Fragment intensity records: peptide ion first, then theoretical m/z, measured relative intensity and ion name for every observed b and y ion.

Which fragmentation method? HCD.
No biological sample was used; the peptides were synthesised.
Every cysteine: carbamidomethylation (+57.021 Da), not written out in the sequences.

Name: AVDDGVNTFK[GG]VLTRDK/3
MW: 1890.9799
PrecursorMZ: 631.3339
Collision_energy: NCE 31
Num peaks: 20
147.113 40 y1
171.113 220 b2
262.140 10 y2
286.140 50 b3
418.241 30 y3
519.289 70 y4
560.827 20 y8++
611.351 40 y9++
632.373 120 y5
668.373 150 y10++
717.907 40 y11++
731.441 90 y6
746.418 240 y12++
803.931 240 y13++
861.444 999 y14++
910.979 40 y15++
973.579 70 y7
1120.647 50 y8
1221.695 40 y9
1335.738 40 y10

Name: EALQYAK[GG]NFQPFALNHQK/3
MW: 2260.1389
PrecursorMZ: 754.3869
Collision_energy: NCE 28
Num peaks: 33
147.113 30 y1
201.087 340 b2
275.171 50 y2
314.171 90 b3
355.701 10 y6++
412.230 100 y3
429.235 10 y7++
442.230 90 b4
477.761 320 y8++
516.759 10 b8++
526.273 110 y4
541.791 10 y9++
590.293 20 b9++
605.293 70 b5
639.357 110 y5
672.346 20 y11++
676.330 70 b6
710.394 190 y6
793.415 70 y12++
828.934 130 y13++
857.463 110 y7
910.466 200 y14++
918.468 30 b7
954.516 999 y8
974.495 50 y15++
1031.037 20 y16++
1032.511 40 b8
1066.555 50 y17++
1082.574 50 y9
1179.579 20 b9
1229.643 50 y10
1307.638 20 b10
1343.686 30 y11

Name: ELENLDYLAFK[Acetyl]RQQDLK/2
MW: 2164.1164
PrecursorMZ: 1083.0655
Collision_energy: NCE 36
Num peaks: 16
147.113 300 y1
243.134 450 b2
260.197 460 y2
372.177 100 b3
375.224 60 y3
631.341 60 y5
644.872 60 y10++
714.330 80 b6
787.442 250 y6
897.481 100 y14++
957.548 300 y7
1104.616 500 y8
1175.653 999 y9
1288.737 509 y10
1451.801 529 y11
1566.828 490 y12

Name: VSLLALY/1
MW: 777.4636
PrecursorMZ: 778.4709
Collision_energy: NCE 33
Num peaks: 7
182.081 194 y1
187.108 333 b2
295.165 444 y2
300.192 999 b3
413.276 555 b4
484.313 971 b5
597.397 194 b6

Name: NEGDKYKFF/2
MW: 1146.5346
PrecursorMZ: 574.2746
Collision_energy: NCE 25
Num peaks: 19
166.086 290 y1
244.093 519 b2
301.114 50 b3
313.155 729 y2
416.141 130 b4
418.201 50 b7++
441.250 140 y3
452.732 240 y7++
491.735 999 b8++
517.253 340 y8++
544.236 120 b5
604.313 160 y4
707.299 210 b6
732.408 170 y5
835.394 549 b7
847.435 90 y6
904.456 869 y7
982.463 110 b8
1033.499 50 y8

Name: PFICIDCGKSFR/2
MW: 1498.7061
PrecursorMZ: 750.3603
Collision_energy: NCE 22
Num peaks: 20
175.119 150 y1
245.128 759 b2
322.187 40 y2
358.213 440 b3
409.219 240 y3
518.243 270 b4
571.758 170 y9++
594.336 90 y5
628.300 999 y10++
631.327 200 b5
701.834 440 y11++
746.354 529 b6
754.366 619 y6
869.393 529 y7
982.477 290 y8
1091.501 160 b9
1142.508 689 y9
1255.592 280 y10
1325.602 60 b11
1402.661 40 y11